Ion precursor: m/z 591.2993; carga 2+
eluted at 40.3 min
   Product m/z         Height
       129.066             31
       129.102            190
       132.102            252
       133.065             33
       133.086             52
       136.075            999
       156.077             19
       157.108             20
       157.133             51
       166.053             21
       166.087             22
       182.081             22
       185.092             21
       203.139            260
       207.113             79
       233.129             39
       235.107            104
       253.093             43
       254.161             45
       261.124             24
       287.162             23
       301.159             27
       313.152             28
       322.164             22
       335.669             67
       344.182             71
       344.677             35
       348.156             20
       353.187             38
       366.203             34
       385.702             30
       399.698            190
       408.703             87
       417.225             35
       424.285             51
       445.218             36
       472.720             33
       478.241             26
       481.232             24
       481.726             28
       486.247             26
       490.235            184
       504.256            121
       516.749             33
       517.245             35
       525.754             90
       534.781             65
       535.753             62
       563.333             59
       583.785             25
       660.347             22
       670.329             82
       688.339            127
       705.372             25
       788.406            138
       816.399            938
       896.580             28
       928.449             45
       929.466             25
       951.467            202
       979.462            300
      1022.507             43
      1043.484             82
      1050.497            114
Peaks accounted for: 132.102 -> y1, 136.075 -> Imm-Y, 185.092 -> SP internal, 203.139 -> y2, 207.113 -> YA-CO internal, 233.129 -> PY-CO internal, 235.107 -> YA internal, 254.161 -> b2, 261.124 -> PY internal, 301.159 -> b5²⁺, 313.152 -> PSQ internal, 335.669 -> b6-H2O²⁺, 344.677 -> b6²⁺, 348.156 -> PYS internal, 366.203 -> y3, 399.698 -> b7-H2O²⁺, 408.703 -> b7²⁺, 417.225 -> b3, 481.232 -> b8-H2O²⁺, 481.726 -> b8-NH3²⁺, 486.247 -> b4-H2O, 490.235 -> b8²⁺, 504.256 -> b4, 516.749 -> b9-H2O²⁺, 517.245 -> b9-NH3²⁺, 525.754 -> b9²⁺, 660.347 -> a6, 670.329 -> b6-H2O, 688.339 -> b6, 788.406 -> a7, 816.399 -> b7, 928.449 -> y8, 951.467 -> a8, 979.462 -> b8, 1022.507 -> a9, 1050.497 -> b9
Leading candidate: RPYSPSQYAL (0.99)
Error: -3.1 ppm
Share of listed intensity explained: 80%
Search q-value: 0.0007
Species: Homo sapiens
Precursor neutral mass: 1180.584 Da

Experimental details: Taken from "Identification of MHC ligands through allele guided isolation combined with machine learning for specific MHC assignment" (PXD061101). The sample was obtained from Homo sapiens. Conditions of this sample: strain: LP-1; material: cell line MHC class I immunopeptides; extract: 50% acetonitrile C18 elution. Protease: none. The mass spectrometer used was Q Exactive, with HCD as the fragmentation method.